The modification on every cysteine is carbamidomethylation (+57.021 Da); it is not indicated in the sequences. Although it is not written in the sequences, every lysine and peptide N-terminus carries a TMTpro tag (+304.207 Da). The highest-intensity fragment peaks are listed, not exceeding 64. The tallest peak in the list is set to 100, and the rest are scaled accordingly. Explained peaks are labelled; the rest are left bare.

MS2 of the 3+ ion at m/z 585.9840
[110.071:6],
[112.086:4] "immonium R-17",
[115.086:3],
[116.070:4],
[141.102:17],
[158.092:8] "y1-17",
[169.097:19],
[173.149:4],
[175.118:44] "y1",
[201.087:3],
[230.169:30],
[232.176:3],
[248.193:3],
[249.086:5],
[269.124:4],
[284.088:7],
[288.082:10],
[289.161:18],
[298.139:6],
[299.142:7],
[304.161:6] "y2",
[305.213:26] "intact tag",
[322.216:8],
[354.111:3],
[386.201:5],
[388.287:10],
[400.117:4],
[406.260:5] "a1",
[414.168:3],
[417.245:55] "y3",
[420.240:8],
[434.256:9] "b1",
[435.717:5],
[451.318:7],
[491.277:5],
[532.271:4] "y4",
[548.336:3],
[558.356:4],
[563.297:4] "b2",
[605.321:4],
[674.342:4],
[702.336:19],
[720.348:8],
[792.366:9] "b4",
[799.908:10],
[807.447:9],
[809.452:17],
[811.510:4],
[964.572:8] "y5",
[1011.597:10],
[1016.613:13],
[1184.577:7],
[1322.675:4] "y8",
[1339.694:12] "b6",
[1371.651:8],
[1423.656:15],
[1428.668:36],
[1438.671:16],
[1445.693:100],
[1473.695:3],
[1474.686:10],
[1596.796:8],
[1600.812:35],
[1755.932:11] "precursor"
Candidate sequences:
1. EENDKDLER (secure, 99%)
Chemical formula: C61[13C]14H124N16[15N]4O27
Theoretical neutral mass: 1754.9296 Da
Mass error: +0.3 ppm
Intensity explained: 28%
Bonds covered: 7 of 8
From protein: Eukaryotic translation initiation factor 3 subunit A (Eif3a, P23116)
Order not shown by the fragments: N3-D4

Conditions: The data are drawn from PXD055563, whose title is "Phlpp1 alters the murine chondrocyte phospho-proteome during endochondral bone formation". Material from Mus musculus was analysed. Sample details: material: chondrocytes; extract: total protein (unenriched); fraction: 10. The proteins had been digested by trypsin. The instrument was Orbitrap Fusion Lumos.